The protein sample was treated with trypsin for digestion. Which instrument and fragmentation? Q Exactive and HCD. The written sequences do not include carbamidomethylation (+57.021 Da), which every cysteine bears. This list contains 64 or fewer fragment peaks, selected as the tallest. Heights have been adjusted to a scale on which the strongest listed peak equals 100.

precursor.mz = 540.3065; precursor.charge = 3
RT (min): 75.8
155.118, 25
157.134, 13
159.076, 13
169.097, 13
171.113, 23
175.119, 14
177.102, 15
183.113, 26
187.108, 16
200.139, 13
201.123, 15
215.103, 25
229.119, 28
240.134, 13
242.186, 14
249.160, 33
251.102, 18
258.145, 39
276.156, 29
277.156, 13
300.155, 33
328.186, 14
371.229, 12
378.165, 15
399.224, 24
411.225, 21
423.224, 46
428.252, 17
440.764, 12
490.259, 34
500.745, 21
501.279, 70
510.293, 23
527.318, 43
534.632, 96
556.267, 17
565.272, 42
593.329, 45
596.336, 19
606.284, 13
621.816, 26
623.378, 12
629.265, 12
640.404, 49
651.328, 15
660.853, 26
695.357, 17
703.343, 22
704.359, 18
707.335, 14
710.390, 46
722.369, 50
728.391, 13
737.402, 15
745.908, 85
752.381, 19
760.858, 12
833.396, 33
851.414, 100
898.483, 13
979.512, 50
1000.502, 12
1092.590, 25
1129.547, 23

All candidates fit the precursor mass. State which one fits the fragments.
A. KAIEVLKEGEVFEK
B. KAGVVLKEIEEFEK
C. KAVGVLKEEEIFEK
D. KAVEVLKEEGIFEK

Candidate D: KAVEVLKEEGIFEK.

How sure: very high
Annotated peaks:
  171.113 internal-AV
  183.113 b2-NH3
  200.139 b2
  201.123 internal-VE-CO
  229.119 internal-VE
  242.186 internal-LK
  258.145 y2-H2O
  276.156 y2
  300.155 internal-AVE
  328.186 internal-VEV
  371.229 internal-LKE
  399.224 internal-AVEV
  411.225 b4-NH3
  423.224 y3
  428.252 b4
  440.764 b8-NH3 2+
  490.259 y8 2+
  510.293 b5-NH3
  527.318 b5
  534.632 parent-NH3 3+
  593.329 y5
  596.336 y10 2+
  623.378 b6-NH3
  640.404 b6
  660.853 y11 2+
  704.359 y6-H2O
  710.390 y12 2+
  722.369 y6
  728.391 b13-NH3 2+
  737.402 y13-NH3 2+
  745.908 y13 2+
  833.396 y7-H2O
  851.414 y7
  979.512 y8
  1092.590 y9